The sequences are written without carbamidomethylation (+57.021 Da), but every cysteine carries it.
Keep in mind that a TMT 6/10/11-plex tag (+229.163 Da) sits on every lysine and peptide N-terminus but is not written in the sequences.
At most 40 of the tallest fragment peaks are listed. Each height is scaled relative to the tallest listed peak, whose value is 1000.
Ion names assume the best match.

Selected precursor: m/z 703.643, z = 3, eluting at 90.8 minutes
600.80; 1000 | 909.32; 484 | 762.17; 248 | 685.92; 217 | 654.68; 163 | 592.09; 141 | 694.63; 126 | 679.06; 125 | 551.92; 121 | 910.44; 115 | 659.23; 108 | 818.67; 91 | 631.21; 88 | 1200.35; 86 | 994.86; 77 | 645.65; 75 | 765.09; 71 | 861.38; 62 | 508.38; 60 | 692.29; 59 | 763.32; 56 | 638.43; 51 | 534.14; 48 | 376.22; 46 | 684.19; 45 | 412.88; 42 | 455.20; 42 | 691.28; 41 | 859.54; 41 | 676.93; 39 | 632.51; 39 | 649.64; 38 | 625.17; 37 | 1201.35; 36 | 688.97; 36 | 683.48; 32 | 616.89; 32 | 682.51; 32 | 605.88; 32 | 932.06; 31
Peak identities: 765.09 y6 | 1200.35 y10 | 600.80 y10^2+ | 631.21 b4 | 762.17 b5 | 909.32 b6 | 625.17 y11-H3PO4^2+ | 861.38 b14-H3PO4^2+ | 551.92 y10-H3PO4^2+ or y9^2+ | 592.09 y10-NH3^2+ or y10-H2O^2+ | 763.32 b5 isotope | 1201.35 y10 isotope
Rank 1: MNGVMFPGNS(ph)PNYTDR, very likely, 85%; MNGVMFPGNSPNYT(ph)DR, long shot, 5%
Positional isomers that this scan does not fully resolve.
Modifications: phosphorylation on S10
Monoisotopic mass: 2107.9060 Da
Explained intensity: 56%
Bonds covered: 4 of 15
Measured neutral mass: 2107.907 Da
Order not fixed by the main ion series: M1-V4, P7-S10, P11-R16

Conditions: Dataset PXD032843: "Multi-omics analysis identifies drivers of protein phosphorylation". The sample was prepared from Mus musculus. Recorded for this sample: strain: Collaborative Cross strains (mixed in multiplex); material: liver; treatment: fasted 6 hours; extract: Fe-NTA phosphopeptide enrichment; multiplexed samples: male and female mice of 58 Collaborative Cross strains plus pooled reference. Protein cleavage by trypsin. The fragmentation method was CID. Low-resolution MS/MS; allow 0.5 m/z on fragment masses.